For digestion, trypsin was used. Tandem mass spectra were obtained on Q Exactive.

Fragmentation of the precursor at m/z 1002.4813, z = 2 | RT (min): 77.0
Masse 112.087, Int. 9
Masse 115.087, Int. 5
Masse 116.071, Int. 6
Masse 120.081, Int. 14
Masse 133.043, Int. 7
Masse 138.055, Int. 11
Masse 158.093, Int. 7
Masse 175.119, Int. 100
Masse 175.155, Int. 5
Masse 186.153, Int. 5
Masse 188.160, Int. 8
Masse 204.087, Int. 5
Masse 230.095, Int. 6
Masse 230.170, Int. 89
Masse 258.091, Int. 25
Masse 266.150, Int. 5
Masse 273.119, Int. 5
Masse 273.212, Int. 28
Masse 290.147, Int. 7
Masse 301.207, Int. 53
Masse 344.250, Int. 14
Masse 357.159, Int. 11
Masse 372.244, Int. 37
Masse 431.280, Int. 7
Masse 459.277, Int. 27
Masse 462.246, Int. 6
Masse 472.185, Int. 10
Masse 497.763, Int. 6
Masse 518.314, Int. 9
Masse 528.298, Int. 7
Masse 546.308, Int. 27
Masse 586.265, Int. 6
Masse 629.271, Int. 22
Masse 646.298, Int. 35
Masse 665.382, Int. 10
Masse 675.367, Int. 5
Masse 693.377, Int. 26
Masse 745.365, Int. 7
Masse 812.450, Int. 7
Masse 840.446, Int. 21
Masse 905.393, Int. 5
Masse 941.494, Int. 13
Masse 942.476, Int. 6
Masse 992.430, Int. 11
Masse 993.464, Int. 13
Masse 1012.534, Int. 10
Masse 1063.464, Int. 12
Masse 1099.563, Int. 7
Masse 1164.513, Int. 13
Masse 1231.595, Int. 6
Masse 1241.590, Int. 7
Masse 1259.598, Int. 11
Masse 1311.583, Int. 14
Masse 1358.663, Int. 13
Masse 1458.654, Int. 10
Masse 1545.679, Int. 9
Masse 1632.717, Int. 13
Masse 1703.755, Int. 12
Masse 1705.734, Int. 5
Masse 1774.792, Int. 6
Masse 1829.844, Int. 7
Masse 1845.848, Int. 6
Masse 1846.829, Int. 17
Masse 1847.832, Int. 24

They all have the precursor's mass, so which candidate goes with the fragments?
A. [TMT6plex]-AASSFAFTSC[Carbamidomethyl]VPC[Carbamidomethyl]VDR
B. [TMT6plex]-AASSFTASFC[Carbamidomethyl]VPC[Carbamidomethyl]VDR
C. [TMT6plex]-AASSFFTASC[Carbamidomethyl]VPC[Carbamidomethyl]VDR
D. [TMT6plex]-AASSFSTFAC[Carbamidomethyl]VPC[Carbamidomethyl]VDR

Best fit: C

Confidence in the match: confident
Peaks accounted for: 175.12 is y1, 290.15 is y2, 646.30 is y5, 745.37 is y6, 905.39 is y7, 992.43 is y8, 1063.46 is y9, 1164.51 is y10, 1311.58 is y11, 1458.65 is y12, 1545.68 is y13, 1632.72 is y14, 1703.76 is y15, 301.21 is b1, 372.24 is b2, 459.28 is b3, 546.31 is b4, 693.38 is b5, 840.45 is b6, 941.49 is b7, 1012.53 is b8, 1099.56 is b9, 1259.60 is b10, 1358.66 is b11, 1829.84 is b15, 158.09 is y1-17, 273.12 is y2-17, 629.27 is y5-17, 528.30 is b4-18, 675.37 is b5-18, 1241.59 is b10-18, 273.21 is a1, 344.25 is a2, 431.28 is a3, 518.31 is a4, 665.38 is a5, 812.45 is a6, 1231.60 is a10, 230.10 is internal PC[Carbamidomethyl]-28, 258.09 is internal PC[Carbamidomethyl], 357.16 is internal C[Carbamidomethyl]VP, 472.19 is internal PC[Carbamidomethyl]VD, 112.09 is imm. R-17, 120.08 is imm. F, 133.04 is imm. C(cam), 230.17 is intact tag